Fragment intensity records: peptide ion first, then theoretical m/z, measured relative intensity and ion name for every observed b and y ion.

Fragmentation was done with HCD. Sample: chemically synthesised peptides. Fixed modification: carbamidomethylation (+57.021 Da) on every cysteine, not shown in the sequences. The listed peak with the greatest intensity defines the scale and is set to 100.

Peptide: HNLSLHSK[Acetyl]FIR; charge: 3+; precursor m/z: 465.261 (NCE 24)
<peaks>
(175.119 : 12) [y1]
(252.109 : 20) [b2]
(288.203 : 2) [y2]
(346.708 : 9) [y5 2+]
(351.688 : 33) [b6 2+]
(365.193 : 5) [b3]
(395.204 : 10) [b7 2+]
(415.238 : 32) [y6 2+]
(435.271 : 14) [y3]
(452.225 : 8) [b4]
(471.780 : 8) [y7 2+]
(480.257 : 9) [b8 2+]
(515.296 : 15) [y8 2+]
(553.791 : 12) [b9 2+]
(565.309 : 32) [b5]
(571.838 : 45) [y9 2+]
(605.377 : 18) [y4]
(610.333 : 3) [b10 2+]
(628.859 : 100) [y10 2+]
(692.409 : 75) [y5]
(702.368 : 5) [b6]
(829.468 : 15) [y6]
(942.552 : 5) [y7]
(1029.584 : 9) [y8]
</peaks>

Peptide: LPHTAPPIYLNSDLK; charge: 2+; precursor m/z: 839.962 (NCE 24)
<peaks>
(211.144 : 3) [b2]
(260.197 : 9) [y2]
(348.203 : 8) [b3]
(375.224 : 2) [y3]
(449.251 : 4) [b4]
(520.288 : 26) [b5]
(552.316 : 3) [b10 2+]
(734.893 : 100) [y13 2+]
(783.420 : 16) [y14 2+]
(1062.583 : 3) [y9]
(1159.636 : 68) [y10]
(1230.673 : 24) [y11]
(1331.721 : 13) [y12]
(1419.727 : 3) [b13]
(1468.779 : 5) [y13]
</peaks>

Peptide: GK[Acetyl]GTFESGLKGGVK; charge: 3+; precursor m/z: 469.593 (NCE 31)
<peaks>
(147.113 : 31) [y1]
(228.134 : 49) [b2]
(285.156 : 5) [b3]
(360.224 : 25) [y4]
(373.232 : 28) [y8 2+]
(437.753 : 14) [y9 2+]
(488.319 : 12) [y5]
(511.287 : 66) [y10 2+]
(561.811 : 17) [y11 2+]
(590.322 : 100) [y12 2+]
(630.833 : 3) [b13 2+]
(658.425 : 31) [y7]
(745.457 : 81) [y8]
(874.499 : 55) [y9]
(1021.568 : 21) [y10]
</peaks>

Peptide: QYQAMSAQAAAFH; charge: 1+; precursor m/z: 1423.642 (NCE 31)
<peaks>
(156.077 : 100) [y1]
(292.129 : 32) [b2]
(303.145 : 75) [y2]
(374.182 : 65) [y3]
(420.188 : 37) [b3]
(445.219 : 72) [y4]
(491.225 : 55) [b4]
(516.257 : 77) [y5]
(622.265 : 23) [b5]
(644.315 : 45) [y6]
(709.297 : 23) [b6]
(715.352 : 37) [y7]
(780.334 : 28) [b7]
(802.384 : 60) [y8]
(908.393 : 27) [b8]
(933.425 : 27) [y9]
(979.430 : 23) [b9]
(1004.462 : 23) [y10]
(1050.467 : 32) [b10]
(1121.504 : 25) [b11]
(1132.520 : 13) [y11]
(1268.573 : 13) [b12]
</peaks>

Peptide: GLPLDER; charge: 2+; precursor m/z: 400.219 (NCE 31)
<peaks>
(171.113 : 8) [b2]
(175.119 : 10) [y1]
(304.162 : 65) [y2]
(315.166 : 100) [y5 2+]
(419.188 : 37) [y3]
(532.273 : 50) [y4]
(629.325 : 63) [y5]
</peaks>

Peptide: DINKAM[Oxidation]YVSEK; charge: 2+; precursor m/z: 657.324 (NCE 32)
<peaks>
(147.113 : 37) [y1]
(229.118 : 34) [b2]
(276.155 : 15) [y2]
(343.161 : 13) [b3]
(363.187 : 61) [y3]
(462.256 : 16) [y4]
(471.256 : 7) [b4]
(486.247 : 15) [y8 2+]
(542.293 : 14) [b5]
(543.268 : 45) [y9 2+]
(599.810 : 11) [y10 2+]
(625.319 : 100) [y5]
(689.329 : 11) [b6]
(772.355 : 20) [y6]
(843.392 : 58) [y7]
(852.392 : 9) [b7]
(951.460 : 7) [b8]
(971.487 : 19) [y8]
(1038.492 : 2) [b9]
(1085.530 : 23) [y9]
(1167.535 : 1) [b10]
</peaks>

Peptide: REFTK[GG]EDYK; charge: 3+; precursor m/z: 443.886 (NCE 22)
<peaks>
(147.113 : 9) [y1]
(267.637 : 1) [b4 2+]
(286.151 : 6) [b2]
(310.176 : 64) [y2]
(388.706 : 8) [b5 2+]
(398.695 : 6) [y5 2+]
(425.203 : 100) [y3]
(433.219 : 15) [b3]
(449.219 : 3) [y6 2+]
(453.227 : 5) [b6 2+]
(510.741 : 44) [b7 2+]
(522.753 : 2) [y7 2+]
(534.267 : 16) [b4]
(554.246 : 32) [y4]
(592.273 : 5) [b8 2+]
(776.405 : 1) [b5]
(796.384 : 8) [y5]
</peaks>

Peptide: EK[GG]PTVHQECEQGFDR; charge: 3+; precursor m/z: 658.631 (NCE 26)
<peaks>
(175.119 : 3) [y1]
(372.188 : 9) [b2]
(467.741 : 1) [b7 2+]
(494.236 : 5) [y4]
(584.738 : 2) [y9 2+]
(622.294 : 3) [y5]
(653.267 : 19) [y10 2+]
(702.802 : 2) [y11 2+]
(751.337 : 2) [y6]
(753.326 : 2) [y12 2+]
(801.852 : 100) [y13 2+]
(911.368 : 4) [y7]
(1040.410 : 5) [y8]
(1168.469 : 3) [y9]
(1305.528 : 1) [y10]
</peaks>

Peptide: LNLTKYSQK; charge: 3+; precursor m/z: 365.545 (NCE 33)
<peaks>
(138.089 : 7) [y2 2+]
(147.113 : 57) [y1]
(228.134 : 46) [b2]
(275.171 : 17) [y2]
(362.203 : 83) [y3]
(377.708 : 24) [y6 2+]
(434.250 : 10) [y7 2+]
(525.267 : 100) [y4]
(653.362 : 50) [y5]
(754.409 : 82) [y6]
(867.493 : 4) [y7]
</peaks>

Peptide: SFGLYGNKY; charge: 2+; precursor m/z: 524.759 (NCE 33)
<peaks>
(182.081 : 36) [y1]
(235.108 : 50) [b2]
(292.129 : 89) [b3]
(310.176 : 30) [y2]
(322.656 : 4) [y5 2+]
(405.213 : 6) [b4]
(424.219 : 10) [y3]
(481.241 : 40) [y4]
(644.304 : 72) [y5]
(757.388 : 13) [y6]
(814.409 : 100) [y7]
(961.478 : 3) [y8]
</peaks>

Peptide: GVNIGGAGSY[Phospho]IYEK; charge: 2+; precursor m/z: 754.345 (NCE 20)
<peaks>
(147.113 : 7) [y1]
(157.097 : 3) [b2]
(271.140 : 40) [b3]
(384.224 : 33) [b4]
(439.219 : 6) [y3]
(441.246 : 14) [b5]
(498.267 : 7) [b6]
(569.304 : 20) [b7]
(619.279 : 9) [y11 2+]
(626.326 : 3) [b8]
(676.300 : 39) [y12 2+]
(795.332 : 6) [y5]
(882.365 : 8) [y6]
(939.386 : 46) [y7]
(1010.423 : 11) [y8]
(1067.444 : 36) [y9]
(1069.471 : 3) [b11]
(1124.466 : 100) [y10]
(1237.550 : 14) [y11]
</peaks>